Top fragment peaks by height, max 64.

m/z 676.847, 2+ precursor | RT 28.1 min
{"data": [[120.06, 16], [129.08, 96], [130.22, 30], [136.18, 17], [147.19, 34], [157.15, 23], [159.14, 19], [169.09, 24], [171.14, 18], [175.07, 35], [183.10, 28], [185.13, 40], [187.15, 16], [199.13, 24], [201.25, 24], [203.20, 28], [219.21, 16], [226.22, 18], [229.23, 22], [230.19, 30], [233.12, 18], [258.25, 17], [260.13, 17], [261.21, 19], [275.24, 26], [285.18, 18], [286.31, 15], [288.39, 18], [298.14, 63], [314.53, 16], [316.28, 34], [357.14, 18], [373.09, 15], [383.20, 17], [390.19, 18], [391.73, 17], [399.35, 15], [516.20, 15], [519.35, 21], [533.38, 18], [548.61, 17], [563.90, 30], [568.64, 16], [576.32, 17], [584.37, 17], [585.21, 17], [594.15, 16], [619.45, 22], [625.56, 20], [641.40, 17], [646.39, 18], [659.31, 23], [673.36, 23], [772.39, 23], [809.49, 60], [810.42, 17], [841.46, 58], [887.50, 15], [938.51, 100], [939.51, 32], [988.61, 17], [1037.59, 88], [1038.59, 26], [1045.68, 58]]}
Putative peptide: DSIVEFNC(+57.02)LKK
Estimated probability: 99%
Intensity explained: 45% | Cleavages seen: 7 of 10 | Protein: NADH-quinone oxidoreductase subunit G (nuoG, P57257) | Location: 858-868 | Order taken from the database: F6-L9
Peak annotations: {"120.06": "F immonium", "129.08": "y(1)-H2O", "147.19": "y(1)", "175.07": "a(2)", "185.13": "b(2)-H2O", "203.20": "b(2)", "258.25": "y(2)-NH3", "275.24": "y(2)", "298.14": "b(3)-H2O", "316.28": "b(3)", "519.35": "y(8)++", "619.45": "y(10)++", "673.36": "b(6)-H2O", "809.49": "y(6)", "810.42": "y(6) iso1", "938.51": "y(7)", "939.51": "y(7) iso1", "1037.59": "y(8)", "1038.59": "y(8) iso1"}

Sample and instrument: Organism of origin: Buchnera aphidicola str. APS (Acyrthosiphon pisum). Conditions of this sample: strain: APS (symbiont of Acyrthosiphon pisum); material: Buchnera cells isolated from pea aphids; host: Acyrthosiphon pisum line LSR1, 4th instar. The proteins underwent trypsin digestion. MS/MS acquired on Orbitrap Fusion. Fragments were measured at unit resolution, so match them within 0.5 m/z.